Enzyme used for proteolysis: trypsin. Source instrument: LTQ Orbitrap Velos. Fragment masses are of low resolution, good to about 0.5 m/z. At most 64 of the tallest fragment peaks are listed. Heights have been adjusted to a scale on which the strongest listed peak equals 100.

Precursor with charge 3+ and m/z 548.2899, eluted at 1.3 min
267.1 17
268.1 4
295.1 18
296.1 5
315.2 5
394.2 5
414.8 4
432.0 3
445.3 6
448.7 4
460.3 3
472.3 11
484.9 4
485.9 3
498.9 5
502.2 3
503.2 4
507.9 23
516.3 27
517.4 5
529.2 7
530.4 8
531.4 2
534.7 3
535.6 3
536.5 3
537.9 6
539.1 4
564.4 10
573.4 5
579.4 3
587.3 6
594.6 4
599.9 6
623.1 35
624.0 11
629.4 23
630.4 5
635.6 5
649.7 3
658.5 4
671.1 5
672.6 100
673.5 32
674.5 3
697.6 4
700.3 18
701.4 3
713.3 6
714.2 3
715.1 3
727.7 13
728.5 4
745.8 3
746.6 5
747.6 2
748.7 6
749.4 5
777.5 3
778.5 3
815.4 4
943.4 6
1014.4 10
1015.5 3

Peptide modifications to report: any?
None to report.

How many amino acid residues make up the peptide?
The peptide is 15 residues long.

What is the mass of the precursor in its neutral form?
1641.848 Da, calculated as (m/z − 1.00728) × 3.

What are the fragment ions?
445.3 -> y4 | 516.3 -> y5 +A | 629.4 -> y6 +I | 414.8 -> y8²⁺ +QA | 587.3 -> b5 | 815.4 -> b7 +LD | 943.4 -> b8 +Q | 1014.4 -> b9 +A | 507.9 -> b9²⁺ | 564.4 -> b10²⁺ +I | 713.3 -> b13²⁺ +ANI | 472.3 -> y9²⁺ or b8²⁺ | 700.3 -> b6 or y7 | 517.4 -> y5 13C | 630.4 -> y6 13C | 1015.5 -> b9 13C

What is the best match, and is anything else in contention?
1) ITDEQLDQAIANIAK 0.99

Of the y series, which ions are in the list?
y4, y5, y6 and y8.

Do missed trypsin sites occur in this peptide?
Missed cleavages: none.

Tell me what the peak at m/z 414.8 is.
m/z 414.8 is due to y8²⁺, that is, the last 8 residues (QAIANIAK), charge 2+.